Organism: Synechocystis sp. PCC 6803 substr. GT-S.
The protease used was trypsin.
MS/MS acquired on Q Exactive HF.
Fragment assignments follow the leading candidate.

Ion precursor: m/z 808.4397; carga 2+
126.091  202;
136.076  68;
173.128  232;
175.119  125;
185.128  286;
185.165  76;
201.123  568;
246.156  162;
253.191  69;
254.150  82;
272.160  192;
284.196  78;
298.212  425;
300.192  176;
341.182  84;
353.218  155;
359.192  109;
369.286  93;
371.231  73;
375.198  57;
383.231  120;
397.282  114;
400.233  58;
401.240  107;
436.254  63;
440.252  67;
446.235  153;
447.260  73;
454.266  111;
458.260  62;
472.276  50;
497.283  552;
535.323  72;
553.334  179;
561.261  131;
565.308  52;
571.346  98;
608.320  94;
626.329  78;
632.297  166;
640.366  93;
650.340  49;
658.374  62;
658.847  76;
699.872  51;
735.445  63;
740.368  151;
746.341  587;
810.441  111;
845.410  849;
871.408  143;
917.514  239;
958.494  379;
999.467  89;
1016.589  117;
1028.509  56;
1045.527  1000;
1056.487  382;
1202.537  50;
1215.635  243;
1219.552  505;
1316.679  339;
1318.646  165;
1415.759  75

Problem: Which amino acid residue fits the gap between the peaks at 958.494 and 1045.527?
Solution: The difference is 87.033, which corresponds to serine (S), residue mass 87.032.

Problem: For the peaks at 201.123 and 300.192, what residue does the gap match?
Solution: The step is 99.069; valine (V) has residue mass 99.068 and matches it.

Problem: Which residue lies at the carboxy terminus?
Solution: Arginine, i.e. R.

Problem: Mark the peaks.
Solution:
mz,ion
175.119,y(1) +R
246.156,y(2) +A
375.198,y(3) +E
446.235,y(4) +A
561.261,y(5) +D
632.297,y(6) +A
746.341,y(7) +N
845.410,y(8) +V
958.494,y(9) +I
1045.527,y(10) +S
1215.635,y(11) +K(ac)
608.320,y(11) 2+
1316.679,y(12) +T
658.847,y(12) 2+
1415.759,y(13) +V
201.123,b(2) +SI
300.192,b(3) +V
401.240,b(4) +T
571.346,b(5) +K(ac)
658.374,b(6) +S
1028.509,y(10)-NH3
383.231,b(4)-H2O
553.334,b(5)-H2O
640.366,b(6)-H2O
173.128,a(2)
254.150,int(TK(ac)-H2O)
272.160,int(TK(ac))
341.182,int(TK(ac)S-H2O)
353.218,int(VTK(ac)-H2O)
359.192,int(TK(ac)S)
371.231,int(VTK(ac))
458.260,int(VTK(ac)S)
472.276,int(TK(ac)SI)
126.091,Imm-K(ac)-NH3

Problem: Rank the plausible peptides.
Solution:
1. SIVTK(ac)SIVNADAEAR, very strong
Apparently also in the isolation window: IALVYGQMNEPPGAR (2+, m/z 808.41): b(2) 185.128, b(3) 298.212, b(4) 397.282, y(4) 400.233, y(5) 497.283, y(6) 626.329, y(7) 740.368, y(8) 871.408, y(9) 999.467, y(10) 1056.487, y(11) 1219.552